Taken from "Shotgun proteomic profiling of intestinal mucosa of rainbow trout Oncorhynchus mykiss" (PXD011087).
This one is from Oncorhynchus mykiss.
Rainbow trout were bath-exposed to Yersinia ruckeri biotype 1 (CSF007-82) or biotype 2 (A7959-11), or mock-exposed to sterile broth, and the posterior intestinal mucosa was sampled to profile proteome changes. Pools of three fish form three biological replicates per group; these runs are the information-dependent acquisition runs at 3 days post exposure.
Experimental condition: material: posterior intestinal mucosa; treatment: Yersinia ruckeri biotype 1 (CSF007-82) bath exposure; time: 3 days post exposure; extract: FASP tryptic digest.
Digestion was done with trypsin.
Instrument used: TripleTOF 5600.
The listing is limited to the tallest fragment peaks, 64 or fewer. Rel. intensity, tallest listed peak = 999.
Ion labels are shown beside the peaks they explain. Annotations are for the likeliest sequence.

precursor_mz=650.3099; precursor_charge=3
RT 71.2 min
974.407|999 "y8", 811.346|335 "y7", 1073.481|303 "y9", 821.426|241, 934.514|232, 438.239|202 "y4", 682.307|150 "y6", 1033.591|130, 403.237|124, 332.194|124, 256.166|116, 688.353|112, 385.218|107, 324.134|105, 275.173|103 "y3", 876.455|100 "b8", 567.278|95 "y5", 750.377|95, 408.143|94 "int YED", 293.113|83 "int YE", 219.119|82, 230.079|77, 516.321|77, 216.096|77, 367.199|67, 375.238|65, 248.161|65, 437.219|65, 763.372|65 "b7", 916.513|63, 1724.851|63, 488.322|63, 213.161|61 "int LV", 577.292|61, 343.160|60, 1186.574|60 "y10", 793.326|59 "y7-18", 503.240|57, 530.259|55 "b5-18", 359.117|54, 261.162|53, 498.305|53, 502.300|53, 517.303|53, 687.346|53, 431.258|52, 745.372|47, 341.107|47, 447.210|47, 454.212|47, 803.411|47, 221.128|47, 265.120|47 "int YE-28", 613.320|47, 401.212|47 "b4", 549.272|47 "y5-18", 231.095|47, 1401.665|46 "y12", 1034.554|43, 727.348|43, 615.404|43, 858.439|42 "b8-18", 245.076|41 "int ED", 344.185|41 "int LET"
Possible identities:
1. GLETFSQLVYEDEYGAK, 0.99
Molecular formula: C88H129N19O31 | Calculated monoisotopic mass: 1947.9102 Da | Share of listed intensity explained: 49% | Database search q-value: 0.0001 | Neutral mass: 1947.908 Da | Order taken from the database: G1-T4, S6-Q7, G15-K17